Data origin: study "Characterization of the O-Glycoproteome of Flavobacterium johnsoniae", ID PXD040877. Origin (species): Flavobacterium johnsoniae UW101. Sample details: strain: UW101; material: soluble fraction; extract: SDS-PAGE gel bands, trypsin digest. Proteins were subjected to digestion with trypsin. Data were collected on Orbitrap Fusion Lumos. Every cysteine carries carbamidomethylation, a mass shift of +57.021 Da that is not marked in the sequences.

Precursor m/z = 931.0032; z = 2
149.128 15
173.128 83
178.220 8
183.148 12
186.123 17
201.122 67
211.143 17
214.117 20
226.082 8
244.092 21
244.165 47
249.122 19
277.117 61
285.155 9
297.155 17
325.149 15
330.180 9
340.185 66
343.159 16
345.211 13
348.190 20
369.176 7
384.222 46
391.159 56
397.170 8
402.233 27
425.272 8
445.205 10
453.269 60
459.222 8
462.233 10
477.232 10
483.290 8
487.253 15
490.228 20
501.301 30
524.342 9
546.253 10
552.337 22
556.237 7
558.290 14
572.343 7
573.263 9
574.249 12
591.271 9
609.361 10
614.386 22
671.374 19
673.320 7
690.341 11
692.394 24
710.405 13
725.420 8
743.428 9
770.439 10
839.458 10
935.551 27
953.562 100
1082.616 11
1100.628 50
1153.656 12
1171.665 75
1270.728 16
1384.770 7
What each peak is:
- 244.17: y2
- 345.21: y3
- 402.23: y4
- 501.30: y5
- 614.39: y6
- 743.43: y7
- 953.56: y9
- 1100.63: y10
- 1171.67: y11
- 1270.73: y12
- 1384.77: y13
- 201.12: b2
- 348.19: b3
- 477.23: b4
- 591.27: b5
- 690.34: b6
- 384.22: y4-H2O
- 483.29: y5-H2O
- 725.42: y7-H2O
- 935.55: y9-H2O
- 1082.62: y10-H2O
- 1153.66: y11-H2O
- 330.18: b3-H2O
- 459.22: b4-H2O
- 573.26: b5-H2O
- 574.25: b5-NH3
- 673.32: b6-NH3
- 173.13: a2
- 183.15: int(PL-CO)
- 186.12: int(NV-CO)
- 211.14: int(PL)
- 214.12: int(NV)
- 226.08: int(EN-H2O)
- 244.09: int(EN)
- 249.12: int(FE-CO)
- 277.12: int(FE)
- 285.16: int(NVA)
- 325.15: int(ENV-H2O)
- 340.19: int(PLE)
- 343.16: int(ENV)
- 391.16: int(FEN)
- 453.27: int(PLEL)
- 487.25: int(FPLE)
- 490.23: int(VFEN)
- 552.34: int(PLELV)
- 609.36: int(PLELVG)
ID: TVFENVAFPLELVGTPK
Certainty: 0.99
Modifications: none
Chemical formula: C88H137N19O25
Precursor error: -6.2 ppm
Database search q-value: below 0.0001
Protein: ABC transporter, ATPase subunit (Fjoh_3986, A5FCR6)
Position in protein: 98-114
Taxon: Flavobacterium johnsoniae
Observed mass: 1859.992 Da
Order taken from the database: T1-V2, P9-L10, P16-K17